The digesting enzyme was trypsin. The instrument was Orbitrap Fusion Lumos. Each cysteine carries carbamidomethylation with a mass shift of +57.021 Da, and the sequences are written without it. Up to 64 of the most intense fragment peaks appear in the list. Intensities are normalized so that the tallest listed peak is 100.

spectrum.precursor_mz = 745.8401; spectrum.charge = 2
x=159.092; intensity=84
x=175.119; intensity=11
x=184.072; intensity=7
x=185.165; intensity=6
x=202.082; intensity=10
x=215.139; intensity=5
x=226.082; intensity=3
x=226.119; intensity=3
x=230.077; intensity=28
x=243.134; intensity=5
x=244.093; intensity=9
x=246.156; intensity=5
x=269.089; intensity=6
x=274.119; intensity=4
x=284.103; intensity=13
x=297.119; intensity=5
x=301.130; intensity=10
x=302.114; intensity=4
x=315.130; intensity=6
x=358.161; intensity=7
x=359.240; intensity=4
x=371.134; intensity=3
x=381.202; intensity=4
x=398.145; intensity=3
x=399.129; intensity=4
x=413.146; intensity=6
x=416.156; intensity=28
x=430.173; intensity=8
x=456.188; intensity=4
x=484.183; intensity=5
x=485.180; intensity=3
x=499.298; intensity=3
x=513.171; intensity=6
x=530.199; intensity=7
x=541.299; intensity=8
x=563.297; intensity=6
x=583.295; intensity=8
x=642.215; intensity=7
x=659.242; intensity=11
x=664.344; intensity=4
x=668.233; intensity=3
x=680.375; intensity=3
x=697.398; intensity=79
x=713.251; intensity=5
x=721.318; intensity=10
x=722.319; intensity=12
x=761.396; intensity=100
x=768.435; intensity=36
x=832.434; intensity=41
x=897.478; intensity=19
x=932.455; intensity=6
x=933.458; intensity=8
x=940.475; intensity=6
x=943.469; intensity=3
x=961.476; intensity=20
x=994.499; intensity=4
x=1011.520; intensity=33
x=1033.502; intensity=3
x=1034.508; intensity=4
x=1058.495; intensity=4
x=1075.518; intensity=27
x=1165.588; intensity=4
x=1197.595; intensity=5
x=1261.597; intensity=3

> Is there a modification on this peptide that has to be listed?
Yes, report oxidation on M10.

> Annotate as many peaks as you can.
175.12 y1 +R
246.16 y2 +A
359.24 y3 +L
563.30 y5 +GM[+15.9949]
664.34 y6 +T
761.40 y7 +P
381.20 y7++
832.43 y8 +A
961.48 y9 +E
1075.52 y10 +N
1261.60 y11 +W
230.08 b2 +ND
416.16 b3 +W
530.20 b4 +N
659.24 b5 +E
499.30 y5-CH4SO
697.40 y7-CH4SO
768.44 y8-CH4SO
897.48 y9-CH4SO
943.47 y9-H2O
1011.52 y10-CH4SO
1058.50 y10-NH3
1197.60 y11-CH4SO
398.15 b3-H2O
399.13 b3-NH3
513.17 b4-NH3
642.22 b5-NH3
713.25 b6-NH3
202.08 a2
226.08 internal-NE-H2O
244.09 internal-NE
274.12 internal-DW-CO
297.12 internal-NEA-H2O
301.13 internal-WN
302.11 internal-DW
315.13 internal-NEA
430.17 internal-WNE
159.09 imm W

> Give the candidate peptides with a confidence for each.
{"NDWNEAPTGM[+15.9949]LAR": "confident, 99%"}